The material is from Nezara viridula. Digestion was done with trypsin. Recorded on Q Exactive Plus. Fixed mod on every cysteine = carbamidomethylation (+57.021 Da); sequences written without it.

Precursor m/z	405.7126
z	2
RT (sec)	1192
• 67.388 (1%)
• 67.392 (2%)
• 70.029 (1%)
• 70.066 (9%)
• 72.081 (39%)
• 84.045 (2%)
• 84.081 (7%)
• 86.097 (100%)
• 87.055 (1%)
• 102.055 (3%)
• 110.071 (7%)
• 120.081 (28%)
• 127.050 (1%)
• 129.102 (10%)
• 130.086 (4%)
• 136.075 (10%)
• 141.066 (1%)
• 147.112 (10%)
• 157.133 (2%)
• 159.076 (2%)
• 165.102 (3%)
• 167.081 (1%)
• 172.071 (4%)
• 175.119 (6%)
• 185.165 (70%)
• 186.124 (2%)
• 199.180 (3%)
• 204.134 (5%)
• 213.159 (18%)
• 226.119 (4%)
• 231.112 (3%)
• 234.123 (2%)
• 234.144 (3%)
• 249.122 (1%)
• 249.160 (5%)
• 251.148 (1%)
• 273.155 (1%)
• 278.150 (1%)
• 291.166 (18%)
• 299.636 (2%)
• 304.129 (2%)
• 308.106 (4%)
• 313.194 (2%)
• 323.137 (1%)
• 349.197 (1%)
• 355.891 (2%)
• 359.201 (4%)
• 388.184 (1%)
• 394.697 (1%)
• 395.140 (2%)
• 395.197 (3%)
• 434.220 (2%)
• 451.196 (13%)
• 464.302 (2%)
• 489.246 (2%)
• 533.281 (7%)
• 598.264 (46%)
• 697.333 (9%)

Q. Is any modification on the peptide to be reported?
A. No, none to report.

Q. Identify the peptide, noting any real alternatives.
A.
  LVFCSGK (0.99)

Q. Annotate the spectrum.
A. 72.081 [imm. V] | 84.081 [imm. K-NH3] | 86.097 [imm. L/I] | 120.081 [imm. F] | 129.102 [y1-H2O] | 130.086 [y1-NH3] | 147.112 [y1] | 185.165 [a2] | 186.124 [y2-H2O] | 204.134 [y2] | 213.159 [b2] | 273.155 [y3-H2O] | 291.166 [y3] | 299.636 [y5 2+] | 308.106 [internal-FC] | 395.140 [internal-FCS] | 451.196 [y4] | 598.264 [y5] | 697.333 [y6]

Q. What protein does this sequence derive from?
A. 2-oxoglutarate dehydrogenase complex component E1 (NEZAVI_LOCUS188, A0A9P0DYT7), residues 916 to 922.

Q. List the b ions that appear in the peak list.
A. b2.